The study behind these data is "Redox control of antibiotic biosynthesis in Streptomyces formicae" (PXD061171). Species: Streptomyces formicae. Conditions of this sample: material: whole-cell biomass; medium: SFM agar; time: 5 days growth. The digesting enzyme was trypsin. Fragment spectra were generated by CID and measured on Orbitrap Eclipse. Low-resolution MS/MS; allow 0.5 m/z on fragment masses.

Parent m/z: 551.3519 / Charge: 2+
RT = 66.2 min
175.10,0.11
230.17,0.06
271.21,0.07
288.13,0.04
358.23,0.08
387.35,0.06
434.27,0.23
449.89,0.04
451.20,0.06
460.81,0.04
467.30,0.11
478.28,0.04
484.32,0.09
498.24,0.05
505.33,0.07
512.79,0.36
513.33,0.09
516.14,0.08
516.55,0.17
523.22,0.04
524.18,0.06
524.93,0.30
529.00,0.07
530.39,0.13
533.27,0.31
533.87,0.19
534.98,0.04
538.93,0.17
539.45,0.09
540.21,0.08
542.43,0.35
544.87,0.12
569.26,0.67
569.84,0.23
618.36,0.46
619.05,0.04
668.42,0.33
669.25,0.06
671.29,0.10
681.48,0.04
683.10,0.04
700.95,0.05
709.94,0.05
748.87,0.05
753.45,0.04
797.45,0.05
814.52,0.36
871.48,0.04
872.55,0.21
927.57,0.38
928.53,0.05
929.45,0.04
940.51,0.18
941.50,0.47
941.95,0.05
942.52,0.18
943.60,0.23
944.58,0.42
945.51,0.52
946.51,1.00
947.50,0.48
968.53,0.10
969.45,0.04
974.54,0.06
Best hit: [TMTpro]-EALPVLR
Certainty: 30%
Could also be: [TMTpro]-EAIPVIR, 30%; [TMTpro]-EAIPVLR, 30%
Measured neutral mass: 1100.689 Da
Identified fragments under the best match: b3 (618.36), b6 (927.57), b5 (814.52), p-H2O^2 (542.43), y6 (668.42), b1 (434.27), y4-NH3 (467.30), y1 (175.10), y4 (484.32), b2 (505.33), y2-NH3 (271.21), y6 M+1 (669.25), y3 (387.35), b6 M+1 (928.53), y2 (288.13)